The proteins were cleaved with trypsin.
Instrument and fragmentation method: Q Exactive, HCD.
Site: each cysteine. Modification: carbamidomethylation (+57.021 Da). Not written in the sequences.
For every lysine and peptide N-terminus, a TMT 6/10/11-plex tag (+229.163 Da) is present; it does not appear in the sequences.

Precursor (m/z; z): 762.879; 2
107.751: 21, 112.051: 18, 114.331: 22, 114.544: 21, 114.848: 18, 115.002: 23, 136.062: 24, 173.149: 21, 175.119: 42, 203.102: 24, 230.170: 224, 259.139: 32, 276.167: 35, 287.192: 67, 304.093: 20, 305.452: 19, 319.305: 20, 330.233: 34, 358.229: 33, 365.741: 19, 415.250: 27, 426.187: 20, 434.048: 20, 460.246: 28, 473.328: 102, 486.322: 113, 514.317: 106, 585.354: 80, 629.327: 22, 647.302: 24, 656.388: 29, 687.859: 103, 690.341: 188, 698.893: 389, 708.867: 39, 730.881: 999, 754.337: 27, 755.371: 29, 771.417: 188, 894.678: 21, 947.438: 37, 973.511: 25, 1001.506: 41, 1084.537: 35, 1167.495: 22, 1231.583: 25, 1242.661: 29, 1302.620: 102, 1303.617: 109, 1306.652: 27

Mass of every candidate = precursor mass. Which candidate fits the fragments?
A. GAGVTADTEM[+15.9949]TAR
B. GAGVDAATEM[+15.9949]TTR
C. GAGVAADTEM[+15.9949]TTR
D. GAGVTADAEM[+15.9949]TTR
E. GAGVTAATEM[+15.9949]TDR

Answer: C

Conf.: 99%
Peak assignments: {"y1": 175.119, "y2": 276.167, "y6": 754.337, "b1": 287.192, "b2": 358.229, "b3": 415.250, "b4": 514.317, "b5": 585.354, "b6": 656.388, "b7": 771.417, "b9": 1001.506, "y2-NH3": 259.139, "y4-CH4SO": 460.246, "y6-CH4SO": 690.341, "y9-CH4SO": 947.438, "b10-CH4SO": 1084.537, "b11-H2O": 1231.583, "a2": 330.233, "a4": 486.322, "a9": 973.511, "prec-CH4SO²⁺": 730.881, "cleaved tag": 230.170}